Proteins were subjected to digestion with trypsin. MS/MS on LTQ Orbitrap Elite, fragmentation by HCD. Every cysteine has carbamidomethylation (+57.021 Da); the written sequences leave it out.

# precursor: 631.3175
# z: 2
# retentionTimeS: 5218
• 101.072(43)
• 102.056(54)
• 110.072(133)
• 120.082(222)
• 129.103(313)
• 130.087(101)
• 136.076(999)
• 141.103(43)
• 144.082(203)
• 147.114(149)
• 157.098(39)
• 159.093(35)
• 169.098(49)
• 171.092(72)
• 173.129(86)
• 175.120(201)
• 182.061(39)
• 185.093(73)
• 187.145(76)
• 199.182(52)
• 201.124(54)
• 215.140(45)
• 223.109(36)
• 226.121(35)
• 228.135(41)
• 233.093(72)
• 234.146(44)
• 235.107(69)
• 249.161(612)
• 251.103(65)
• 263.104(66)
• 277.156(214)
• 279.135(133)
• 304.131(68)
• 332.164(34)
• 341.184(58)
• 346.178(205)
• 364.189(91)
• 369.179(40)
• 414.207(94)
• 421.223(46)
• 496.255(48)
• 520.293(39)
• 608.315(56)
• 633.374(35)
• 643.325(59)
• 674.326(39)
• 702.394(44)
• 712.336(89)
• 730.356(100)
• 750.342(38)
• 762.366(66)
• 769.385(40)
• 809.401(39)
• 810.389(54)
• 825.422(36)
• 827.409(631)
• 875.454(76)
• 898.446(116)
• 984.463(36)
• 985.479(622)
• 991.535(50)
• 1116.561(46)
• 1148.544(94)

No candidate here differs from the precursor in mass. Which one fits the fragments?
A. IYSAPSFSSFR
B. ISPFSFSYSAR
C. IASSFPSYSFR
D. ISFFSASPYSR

Answer: A (IYSAPSFSSFR).

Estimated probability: 0.99
Peaks accounted for:
Imm-F 120.082
Imm-Y 136.076
internal AP-CO 141.103
internal PS-CO 157.098
internal AP 169.098
y1 175.120
internal PS 185.093
internal YS-CO 223.109
internal YS-H2O 233.093
internal SF 235.107
a2 249.161
internal YS 251.103
b2 277.156
internal PSF 332.164
b3-H2O 346.178
b3 364.189
y7++ 414.207
y4 496.255
y5 643.325
y6 730.356
y7-H2O 809.401
y7-NH3 810.389
y7 827.409
y8 898.446
y9 985.479
y10 1148.544